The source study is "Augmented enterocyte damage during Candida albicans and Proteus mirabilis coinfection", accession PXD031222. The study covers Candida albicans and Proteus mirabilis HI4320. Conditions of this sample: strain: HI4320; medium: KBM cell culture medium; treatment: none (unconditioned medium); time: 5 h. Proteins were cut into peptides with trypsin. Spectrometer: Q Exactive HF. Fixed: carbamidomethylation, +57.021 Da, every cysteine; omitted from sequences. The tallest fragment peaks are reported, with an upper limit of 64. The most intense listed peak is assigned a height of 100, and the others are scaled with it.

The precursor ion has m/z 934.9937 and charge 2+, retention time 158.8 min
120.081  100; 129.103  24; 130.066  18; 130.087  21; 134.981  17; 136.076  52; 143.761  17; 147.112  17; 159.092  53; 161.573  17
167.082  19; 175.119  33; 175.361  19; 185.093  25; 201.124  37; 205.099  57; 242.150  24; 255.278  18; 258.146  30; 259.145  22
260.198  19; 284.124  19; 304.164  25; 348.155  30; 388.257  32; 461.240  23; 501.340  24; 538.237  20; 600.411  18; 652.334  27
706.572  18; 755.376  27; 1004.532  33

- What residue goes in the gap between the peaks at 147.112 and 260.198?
  Taking the difference yields 113.086, in agreement with leucine or isoleucine (L/I), residue mass 113.084.

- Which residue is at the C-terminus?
  Lysine (K)

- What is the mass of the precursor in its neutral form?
  Mass (neutral) 1867.973 Da, computed as (m/z − 1.00728) × 2.

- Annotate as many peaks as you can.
  * 147.112 = y1
* 260.198 = y2
* 388.257 = y3
* 501.340 = y4
* 600.411 = y5
* 1004.532 = y9
* 205.099 = b2
* 304.164 = b3
* 129.103 = y1-H2O
* 130.087 = y1-NH3
* 167.082 = internal-PS-H2O
* 185.093 = internal-PS
* 201.124 = internal-VT
* 242.150 = internal-LQ
* 258.146 = internal-GVT
* 348.155 = internal-PSY
* 461.240 = internal-PSYL
* 120.081 = imm(F)
* 136.076 = imm(Y)

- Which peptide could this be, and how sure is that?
  FGVTPSYLMSADVLQIK, probability 99%